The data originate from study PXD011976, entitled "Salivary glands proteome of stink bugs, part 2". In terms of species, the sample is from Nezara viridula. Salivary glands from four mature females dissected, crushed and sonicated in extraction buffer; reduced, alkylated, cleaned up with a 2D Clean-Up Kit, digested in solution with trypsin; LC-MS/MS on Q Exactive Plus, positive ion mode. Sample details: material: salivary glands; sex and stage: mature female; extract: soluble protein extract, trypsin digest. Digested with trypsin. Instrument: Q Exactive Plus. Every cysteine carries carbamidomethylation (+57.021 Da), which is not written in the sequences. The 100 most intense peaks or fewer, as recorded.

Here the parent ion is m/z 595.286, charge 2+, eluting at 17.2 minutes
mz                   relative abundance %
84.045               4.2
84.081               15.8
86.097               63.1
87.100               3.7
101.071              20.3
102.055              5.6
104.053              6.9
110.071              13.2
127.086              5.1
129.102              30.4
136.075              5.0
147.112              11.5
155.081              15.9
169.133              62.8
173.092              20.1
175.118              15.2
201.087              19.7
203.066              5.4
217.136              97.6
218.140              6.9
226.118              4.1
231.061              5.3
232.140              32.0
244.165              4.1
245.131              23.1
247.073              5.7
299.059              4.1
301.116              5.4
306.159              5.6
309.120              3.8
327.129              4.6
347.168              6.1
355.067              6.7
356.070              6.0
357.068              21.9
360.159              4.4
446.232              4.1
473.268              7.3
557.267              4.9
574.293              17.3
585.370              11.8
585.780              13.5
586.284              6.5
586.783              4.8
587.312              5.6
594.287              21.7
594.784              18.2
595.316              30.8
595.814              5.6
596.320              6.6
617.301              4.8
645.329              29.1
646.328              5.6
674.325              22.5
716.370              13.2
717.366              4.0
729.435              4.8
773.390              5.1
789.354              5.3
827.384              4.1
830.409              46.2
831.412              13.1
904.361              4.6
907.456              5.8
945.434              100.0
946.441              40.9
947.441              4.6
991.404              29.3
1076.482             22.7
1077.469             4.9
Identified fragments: y1+ at 175.118; y2+ at 232.140; y3+ at 347.168; y4+ at 446.232; y5+ at 574.293; y6+ at 645.329; y7+ at 716.370; y8+ at 773.390; y9+ at 830.409; y10+ at 945.434; y11+ at 1076.482; b2+ at 245.131; b3+ at 360.159; y5-NH3+ at 557.267; a2+ at 217.136; int. MD at 247.073; imm Q-NH3 at 84.045; imm L/I at 86.097; imm Q at 101.071; imm M at 104.053; imm L/I iso1 at 87.100; a2+ iso1 at 218.140; y6+ iso1 at 646.328; y9+ iso1 at 831.412; y10+ iso1 at 946.441; y10+ iso2 at 947.441
Best candidate: IMDGGAAQVDGR
Estimated probability: 0.99
Mods: none
Formula: C47H80N16O18S
Intensity explained: 54%
Bonds covered: 11 of 11
Protein match: PDZ domain-containing protein (NEZAVI_LOCUS9456, A0A9P0HDT3)
Position in protein: 143-154
Protein's organism: Nezara viridula